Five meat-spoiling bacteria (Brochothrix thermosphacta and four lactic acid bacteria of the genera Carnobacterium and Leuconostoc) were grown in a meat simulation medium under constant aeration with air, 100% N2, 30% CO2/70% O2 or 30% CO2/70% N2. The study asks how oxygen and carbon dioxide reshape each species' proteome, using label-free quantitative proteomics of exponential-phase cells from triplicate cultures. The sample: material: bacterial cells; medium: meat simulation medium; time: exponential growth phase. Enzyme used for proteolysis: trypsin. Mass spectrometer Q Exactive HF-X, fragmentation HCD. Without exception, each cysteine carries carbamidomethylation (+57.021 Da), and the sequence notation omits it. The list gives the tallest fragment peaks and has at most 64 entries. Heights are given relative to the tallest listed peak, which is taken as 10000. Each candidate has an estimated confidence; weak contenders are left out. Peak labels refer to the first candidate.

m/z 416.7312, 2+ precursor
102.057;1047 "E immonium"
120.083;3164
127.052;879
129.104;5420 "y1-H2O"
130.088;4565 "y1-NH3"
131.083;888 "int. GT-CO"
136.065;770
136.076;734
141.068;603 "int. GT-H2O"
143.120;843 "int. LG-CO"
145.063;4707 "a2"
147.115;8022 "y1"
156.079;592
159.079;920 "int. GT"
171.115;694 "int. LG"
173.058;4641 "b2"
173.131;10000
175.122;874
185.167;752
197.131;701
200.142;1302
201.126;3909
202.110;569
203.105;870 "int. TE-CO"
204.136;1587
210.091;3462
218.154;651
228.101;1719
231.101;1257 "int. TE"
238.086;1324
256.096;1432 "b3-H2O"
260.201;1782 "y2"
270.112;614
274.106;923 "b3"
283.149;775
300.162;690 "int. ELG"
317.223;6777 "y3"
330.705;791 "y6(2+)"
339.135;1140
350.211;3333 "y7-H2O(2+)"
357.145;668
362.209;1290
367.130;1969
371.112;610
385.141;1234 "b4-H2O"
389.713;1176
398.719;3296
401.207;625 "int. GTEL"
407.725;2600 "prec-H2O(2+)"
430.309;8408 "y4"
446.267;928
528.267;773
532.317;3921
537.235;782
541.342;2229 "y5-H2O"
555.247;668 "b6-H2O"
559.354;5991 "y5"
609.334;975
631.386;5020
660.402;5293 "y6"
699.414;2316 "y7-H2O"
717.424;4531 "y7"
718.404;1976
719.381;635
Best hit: N(deam)GTELGLK - 0.99
PTMs: deamidation on N1
Error: +16.9 ppm
Explained intensity: 59%
Protein match: Adenylate kinase (adk, A0A1D2KD15)
Organism: Brochothrix thermosphacta
Order not shown by the fragments: none